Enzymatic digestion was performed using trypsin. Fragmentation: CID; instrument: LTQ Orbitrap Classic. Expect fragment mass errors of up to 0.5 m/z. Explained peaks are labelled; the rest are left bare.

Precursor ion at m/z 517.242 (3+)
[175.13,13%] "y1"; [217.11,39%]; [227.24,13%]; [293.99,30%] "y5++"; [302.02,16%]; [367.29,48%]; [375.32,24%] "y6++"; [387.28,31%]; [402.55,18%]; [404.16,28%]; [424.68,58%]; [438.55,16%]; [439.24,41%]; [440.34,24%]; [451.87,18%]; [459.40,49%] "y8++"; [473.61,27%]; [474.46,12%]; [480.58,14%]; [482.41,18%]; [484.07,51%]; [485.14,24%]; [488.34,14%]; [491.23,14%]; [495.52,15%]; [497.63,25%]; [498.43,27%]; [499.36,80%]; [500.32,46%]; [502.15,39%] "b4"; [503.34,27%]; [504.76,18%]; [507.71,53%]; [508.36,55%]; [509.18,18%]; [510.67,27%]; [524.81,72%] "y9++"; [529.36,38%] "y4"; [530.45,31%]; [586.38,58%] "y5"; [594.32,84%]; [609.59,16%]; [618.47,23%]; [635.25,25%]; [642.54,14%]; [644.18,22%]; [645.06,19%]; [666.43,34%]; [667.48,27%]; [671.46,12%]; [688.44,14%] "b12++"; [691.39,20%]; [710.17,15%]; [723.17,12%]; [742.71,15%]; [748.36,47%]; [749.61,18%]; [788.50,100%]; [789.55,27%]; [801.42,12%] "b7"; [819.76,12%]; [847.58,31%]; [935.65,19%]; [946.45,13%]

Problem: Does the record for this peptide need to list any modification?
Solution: None to report.

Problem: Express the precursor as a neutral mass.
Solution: Evaluating 3 × (m/z − 1.00728) gives 1548.704 Da.

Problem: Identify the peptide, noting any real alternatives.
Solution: EVSWMPAYGPEQR - 0.99

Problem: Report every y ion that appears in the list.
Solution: y1, y4, y5, y6, y8 and y9.

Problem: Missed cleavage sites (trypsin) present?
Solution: Zero missed sites.

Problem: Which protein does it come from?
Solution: 2-oxoacid:acceptor oxidoreductase family protein (GAO51_17985, A0A1H7TJK4), residues 32 to 44; number of other genes with the same peptide: 1.

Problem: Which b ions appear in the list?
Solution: b4, b7 and b12.